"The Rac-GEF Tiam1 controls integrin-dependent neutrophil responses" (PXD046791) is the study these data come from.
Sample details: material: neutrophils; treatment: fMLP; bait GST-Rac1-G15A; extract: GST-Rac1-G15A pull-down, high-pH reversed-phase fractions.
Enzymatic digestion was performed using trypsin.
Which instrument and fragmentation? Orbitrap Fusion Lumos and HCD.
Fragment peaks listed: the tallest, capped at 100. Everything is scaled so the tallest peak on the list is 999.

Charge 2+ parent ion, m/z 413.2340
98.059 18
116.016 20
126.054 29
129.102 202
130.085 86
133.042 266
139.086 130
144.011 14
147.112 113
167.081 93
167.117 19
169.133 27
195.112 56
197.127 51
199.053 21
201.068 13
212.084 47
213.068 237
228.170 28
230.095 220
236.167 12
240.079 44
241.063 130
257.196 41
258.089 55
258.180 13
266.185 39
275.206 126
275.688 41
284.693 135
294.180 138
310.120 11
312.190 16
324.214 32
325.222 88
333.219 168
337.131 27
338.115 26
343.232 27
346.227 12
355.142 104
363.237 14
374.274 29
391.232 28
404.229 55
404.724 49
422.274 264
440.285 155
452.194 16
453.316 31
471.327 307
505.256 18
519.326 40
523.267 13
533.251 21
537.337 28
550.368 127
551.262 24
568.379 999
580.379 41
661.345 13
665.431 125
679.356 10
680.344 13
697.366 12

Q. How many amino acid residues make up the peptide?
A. The peptide has 7 residues.

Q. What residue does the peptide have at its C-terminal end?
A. Lysine (K)

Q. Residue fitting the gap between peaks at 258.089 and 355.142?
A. Gap: 97.053 | Match: proline (P) | Residue mass: 97.053

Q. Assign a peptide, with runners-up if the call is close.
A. C(cam)PPPVKK
Certainty: very high
Other candidates: -

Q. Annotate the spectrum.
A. {"y5": 568.379, "y4": 471.327, "a1": 133.042, "int(PPVK)": 422.274, "a2": 230.095, "y1-H2O": 129.102, "y6++": 333.219, "int(PPV)": 294.180, "y5++": 284.693, "y2": 275.206, "y6": 665.431, "y1": 147.112, "b3": 355.142, "int(PVK)": 325.222, "y1-NH3": 130.085, "int(PP)": 195.112, "b2": 258.089, "precursor-H2O++": 404.229, "int(PV)": 197.127, "precursor-NH3++": 404.724, "b2-H2O": 240.079, "y2-H2O": 257.196, "int(PPPVK)": 519.326, "y4-H2O": 453.316, "y3": 374.274, "int(PPPV)": 391.232, "int(VK)": 228.170, "int(PV-CO)": 169.133, "b3-H2O": 337.131, "b5": 551.262, "b5-H2O": 533.251, "int(PP-CO)": 167.117, "b4": 452.194, "y2-NH3": 258.180, "b6-H2O": 661.345, "a5": 523.267, "y4++": 236.167, "b6": 679.356}

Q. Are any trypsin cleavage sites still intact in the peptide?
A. Missed cleavage count: 1; located after K6.